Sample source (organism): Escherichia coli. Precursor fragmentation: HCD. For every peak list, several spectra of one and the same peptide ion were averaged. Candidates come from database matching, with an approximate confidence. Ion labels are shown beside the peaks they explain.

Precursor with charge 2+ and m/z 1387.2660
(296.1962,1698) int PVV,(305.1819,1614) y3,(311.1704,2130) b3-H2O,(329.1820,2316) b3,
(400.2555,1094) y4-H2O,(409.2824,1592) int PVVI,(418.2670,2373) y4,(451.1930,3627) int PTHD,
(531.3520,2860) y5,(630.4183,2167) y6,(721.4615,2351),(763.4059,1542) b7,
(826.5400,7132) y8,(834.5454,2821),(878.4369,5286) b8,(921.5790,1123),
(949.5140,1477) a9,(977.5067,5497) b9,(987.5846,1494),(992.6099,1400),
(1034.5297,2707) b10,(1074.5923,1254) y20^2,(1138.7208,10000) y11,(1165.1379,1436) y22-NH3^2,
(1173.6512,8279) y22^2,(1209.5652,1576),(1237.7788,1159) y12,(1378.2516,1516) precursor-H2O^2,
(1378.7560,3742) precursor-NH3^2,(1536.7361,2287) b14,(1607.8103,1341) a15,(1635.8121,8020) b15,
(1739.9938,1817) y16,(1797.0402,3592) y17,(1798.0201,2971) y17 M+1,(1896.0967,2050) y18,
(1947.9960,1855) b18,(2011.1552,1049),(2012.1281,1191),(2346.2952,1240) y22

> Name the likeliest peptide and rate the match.
ISQVPTHDVGPYQNVPSKPVVILSAK [0.99]

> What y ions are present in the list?
y3, y4, y5, y6, y8, y11, y12, y16, y17, y18, y20 and y22.